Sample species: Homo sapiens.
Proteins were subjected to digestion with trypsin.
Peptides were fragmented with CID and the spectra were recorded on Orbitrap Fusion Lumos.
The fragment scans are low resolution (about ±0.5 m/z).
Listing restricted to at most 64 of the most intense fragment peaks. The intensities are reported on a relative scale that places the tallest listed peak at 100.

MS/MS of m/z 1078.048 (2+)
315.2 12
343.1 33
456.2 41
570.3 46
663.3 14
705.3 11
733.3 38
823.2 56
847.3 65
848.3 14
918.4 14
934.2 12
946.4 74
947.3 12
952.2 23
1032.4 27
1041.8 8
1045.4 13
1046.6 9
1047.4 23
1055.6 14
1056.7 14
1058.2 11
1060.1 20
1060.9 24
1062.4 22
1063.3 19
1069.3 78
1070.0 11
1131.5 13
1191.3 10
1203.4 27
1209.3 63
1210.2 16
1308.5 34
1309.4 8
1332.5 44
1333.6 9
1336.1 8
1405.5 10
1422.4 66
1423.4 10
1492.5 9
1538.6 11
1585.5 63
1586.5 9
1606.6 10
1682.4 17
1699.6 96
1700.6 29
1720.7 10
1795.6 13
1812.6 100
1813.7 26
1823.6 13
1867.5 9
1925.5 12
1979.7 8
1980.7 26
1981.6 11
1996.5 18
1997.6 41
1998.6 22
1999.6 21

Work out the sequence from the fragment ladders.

The precursor, m/z 1078.048 with charge state 2+, has neutral mass 2154.081 Da.

The y ladder begins at 19.018 (water plus a proton) and is read from the C-terminus:
y? 663.3: +644.3 = an unresolved gap
y? 823.2: +159.9 = C(+57.02)
y? 952.2: +129.0 = E
y? 1209.3: +257.1 = a gap, perhaps A + W, or C(+57.02) + P, or E + Q, or R + T
y? 1308.5: +99.2 = V
y? 1422.4: +113.9 = N
y? 1585.5: +163.1 = Y
y? 1699.6: +114.1 = N
y? 1812.6: +113.0 = L/I
Taking the last y ion from MH+ leaves 342.5 = L/I with the terminal +229.16

Start at 1.007 (a proton) and follow the b series from the N-terminus:
b1 343.1: +342.1 = L/I with the terminal +229.16
b2 456.2: +113.1 = L/I
b3 570.3: +114.1 = N
b4 733.3: +163.0 = Y
b5 847.3: +114.0 = N
b6 946.4: +99.1 = V
b8 1203.4: +257.0 = a gap, perhaps A + W, or C(+57.02) + P, or E + Q, or R + T
b9 1332.5: +129.1 = E
b10 1492.5: +160.0 = C(+57.02)
b11 1606.6: +114.1 = N
b12 1720.7: +114.1 = N
b14 1980.7: +260.0 = a gap, perhaps E + M, or F + L/I, or L/I + M(+15.99), or P + Y
Delta (MH+ - H2O - last b): 156.4 = R

Result: [TMT6plex]-LLNYNV[257.0]EC[Carbamidomethyl]NN[260.0]R, incomplete where a mass is shown. Leu and Ile weigh the same, so both are written L.

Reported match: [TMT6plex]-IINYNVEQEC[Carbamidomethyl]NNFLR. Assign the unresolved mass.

- EQ: calculated 257.101, observed 257.0
- FL: calculated 260.152, observed 260.0
Calculated mass 2154.073 Da; observed 2154.081 Da.

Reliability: 99%
Identified fragments: 315.2 -> a1; 343.1 -> b1; 456.2 -> b2; 570.3 -> b3; 663.3 -> y5; 705.3 -> a4; 733.3 -> b4; 823.2 -> y6; 847.3 -> b5; 848.3 -> b5 13C; 918.4 -> a6; 946.4 -> b6; 947.3 -> b6 13C; 952.2 -> y7; 1047.4 -> a7; 1062.4 -> y8-H2O; 1191.3 -> y9-H2O; 1203.4 -> b8; 1209.3 -> y9; 1210.2 -> y9 13C; 1308.5 -> y10; 1309.4 -> y10 13C; 1332.5 -> b9; 1333.6 -> b9 13C; 1405.5 -> y11-NH3; 1422.4 -> y11; 1423.4 -> y11 13C; 1492.5 -> b10; 1585.5 -> y12; 1586.5 -> y12 13C; 1606.6 -> b11; 1699.6 -> y13; 1700.6 -> y13 13C; 1720.7 -> b12; 1795.6 -> y14-NH3; 1812.6 -> y14; 1813.7 -> y14 13C; 1980.7 -> b14; 1981.6 -> b14 13C